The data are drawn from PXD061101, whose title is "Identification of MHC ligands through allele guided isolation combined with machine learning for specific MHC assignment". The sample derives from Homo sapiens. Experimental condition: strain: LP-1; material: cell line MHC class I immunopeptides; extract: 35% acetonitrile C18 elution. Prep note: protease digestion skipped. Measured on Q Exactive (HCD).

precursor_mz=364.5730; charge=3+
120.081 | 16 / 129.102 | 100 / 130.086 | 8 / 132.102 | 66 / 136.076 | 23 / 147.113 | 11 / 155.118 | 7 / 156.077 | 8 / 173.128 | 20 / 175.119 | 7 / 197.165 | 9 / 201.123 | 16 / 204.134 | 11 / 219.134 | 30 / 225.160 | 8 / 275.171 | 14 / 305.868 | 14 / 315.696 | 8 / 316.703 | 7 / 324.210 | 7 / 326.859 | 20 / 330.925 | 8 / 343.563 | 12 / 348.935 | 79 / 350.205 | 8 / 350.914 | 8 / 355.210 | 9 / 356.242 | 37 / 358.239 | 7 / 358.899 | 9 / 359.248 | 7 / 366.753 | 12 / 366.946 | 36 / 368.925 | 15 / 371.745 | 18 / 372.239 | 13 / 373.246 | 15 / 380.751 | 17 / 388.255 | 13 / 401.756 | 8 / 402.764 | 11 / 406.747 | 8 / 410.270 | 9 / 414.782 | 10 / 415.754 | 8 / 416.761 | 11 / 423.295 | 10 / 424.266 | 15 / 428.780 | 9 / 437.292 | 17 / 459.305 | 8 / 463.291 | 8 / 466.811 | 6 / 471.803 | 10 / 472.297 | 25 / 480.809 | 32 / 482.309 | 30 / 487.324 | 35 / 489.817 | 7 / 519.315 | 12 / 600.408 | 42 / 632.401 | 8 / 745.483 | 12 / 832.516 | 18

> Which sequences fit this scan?
KPRHKIISI
Certainty: secure, 99%

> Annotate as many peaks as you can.
132.102 [y1], 219.134 [y2], 482.309 [y8++], 519.315 [b4], 324.210 [b5++], 380.751 [b6++], 437.292 [b7++], 480.809 [b8++], 201.123 [y2-H2O], 315.696 [b5-NH3++], 371.745 [b6-H2O++], 372.239 [b6-NH3++], 428.780 [b7-NH3++], 471.803 [b8-H2O++], 472.297 [b8-NH3++], 358.899 [p-NH3+++], 632.401 [PRHKI internal], 745.483 [PRHKII internal]

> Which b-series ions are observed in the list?
b4, b5, b6, b7 and b8.